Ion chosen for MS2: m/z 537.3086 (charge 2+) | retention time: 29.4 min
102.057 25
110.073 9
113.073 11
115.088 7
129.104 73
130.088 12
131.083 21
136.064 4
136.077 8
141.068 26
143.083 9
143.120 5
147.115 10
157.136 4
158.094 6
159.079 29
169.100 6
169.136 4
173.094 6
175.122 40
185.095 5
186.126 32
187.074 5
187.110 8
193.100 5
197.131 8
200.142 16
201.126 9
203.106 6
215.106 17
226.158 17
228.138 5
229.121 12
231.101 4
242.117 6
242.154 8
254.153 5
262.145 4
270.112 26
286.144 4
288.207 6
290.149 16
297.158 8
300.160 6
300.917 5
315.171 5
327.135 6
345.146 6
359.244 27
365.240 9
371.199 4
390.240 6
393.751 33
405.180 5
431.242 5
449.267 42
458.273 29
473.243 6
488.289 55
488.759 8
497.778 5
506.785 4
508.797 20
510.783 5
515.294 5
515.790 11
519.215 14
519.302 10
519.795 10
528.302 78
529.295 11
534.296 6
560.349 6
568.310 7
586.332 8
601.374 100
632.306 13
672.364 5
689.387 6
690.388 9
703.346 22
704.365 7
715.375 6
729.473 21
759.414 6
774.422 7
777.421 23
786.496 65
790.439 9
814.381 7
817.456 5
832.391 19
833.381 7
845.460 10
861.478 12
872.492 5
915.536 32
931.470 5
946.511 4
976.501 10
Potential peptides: {"GTEGKIEAIR": "99%"}
Modifications: none
Cleavages seen: 9 of 9
Precursor neutral mass: 1072.603 Da
Order not fixed by the main ion series: none
Peak identities: 102.057: imm(E); 131.083: a_2; 141.068: b_2-H2O; 158.094: y_1-NH3; 159.079: b_2; 175.122: y_1; 186.126: internal GK; 187.074: internal EG; 203.106: internal TE-CO; 231.101: internal TE; 270.112: b_3-H2O; 288.207: y_2; 297.158: internal EGK-H2O; 315.171: internal EGK; 327.135: b_4-H2O; 345.146: b_4; 359.244: y_3; 365.240: y_6^2+; 393.751: y_7^2+; 449.267: y_8-H2O^2+; 458.273: y_8^2+; 473.243: b_5; 488.289: y_4; 508.797: y_9^2+; 528.302: precursor-H2O^2+; 568.310: b_6-H2O; 586.332: b_6; 601.374: y_5; 715.375: b_7; 729.473: y_6; 786.496: y_7; 915.536: y_8

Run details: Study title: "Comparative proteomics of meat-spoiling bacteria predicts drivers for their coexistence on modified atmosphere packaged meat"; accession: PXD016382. Proteins were subjected to digestion with trypsin. The spectra come from Q Exactive HF-X, and fragmentation was by HCD.